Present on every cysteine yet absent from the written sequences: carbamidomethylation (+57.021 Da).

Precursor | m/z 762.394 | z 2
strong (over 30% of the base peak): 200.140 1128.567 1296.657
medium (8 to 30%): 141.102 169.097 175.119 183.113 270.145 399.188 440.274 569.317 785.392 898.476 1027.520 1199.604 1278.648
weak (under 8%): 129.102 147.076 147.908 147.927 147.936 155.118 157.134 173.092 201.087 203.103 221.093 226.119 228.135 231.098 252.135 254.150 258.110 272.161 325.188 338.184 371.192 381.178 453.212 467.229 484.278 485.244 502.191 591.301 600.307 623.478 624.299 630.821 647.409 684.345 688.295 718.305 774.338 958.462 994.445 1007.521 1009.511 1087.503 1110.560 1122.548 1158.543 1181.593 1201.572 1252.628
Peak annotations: 141.10 -> int. PA-CO, 169.10 -> int. PA, 173.09 -> int. AT, 175.12 -> y1, 200.14 -> a2, 203.10 -> int. TE-CO, 228.14 -> b2, 231.10 -> int. TE, 252.14 -> int. PAT-H2O, 270.15 -> int. PAT, 325.19 -> b3, 399.19 -> int. PATE, 440.27 -> y3, 569.32 -> y4, 591.30 -> y10-H2O(2+), 600.31 -> y10(2+), 684.35 -> y5, 785.39 -> y6, 898.48 -> y7, 1009.51 -> y8-H2O, 1027.52 -> y8, 1110.56 -> y9-H2O, 1128.57 -> y9, 1181.59 -> y10-H2O, 1199.60 -> y10, 1278.65 -> y11-H2O, 1296.66 -> y11
Assignment: NLPATELTDEHKR, near certain, 99%
Modifications: none; Calculated monoisotopic mass: 1522.7740 Da; Bond coverage: 10 of 12; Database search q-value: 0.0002; Species: Caenorhabditis elegans; Precursor neutral mass: 1522.773 Da; Cleavage: one end was not made by the enzyme; Residues the ladder does not order: N1-L2, H11-K12

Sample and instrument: The sample material stems from Caenorhabditis elegans. Conditions of this sample: strain: syp-4::ha(ie29); gfp::cosa-1(meIs8); genotype: HA-tagged SYP-4, GFP-tagged COSA-1; material: meiotic nuclei from germline; time: young adult (48 hours after L1); medium: peptone-enriched nematode growth medium with E. coli OP50; treatment: bait: anti-HA antibody (SYP-4::HA); extract: anti-HA immunoprecipitation, in-gel digestion. Proteins were subjected to digestion with chymotrypsin.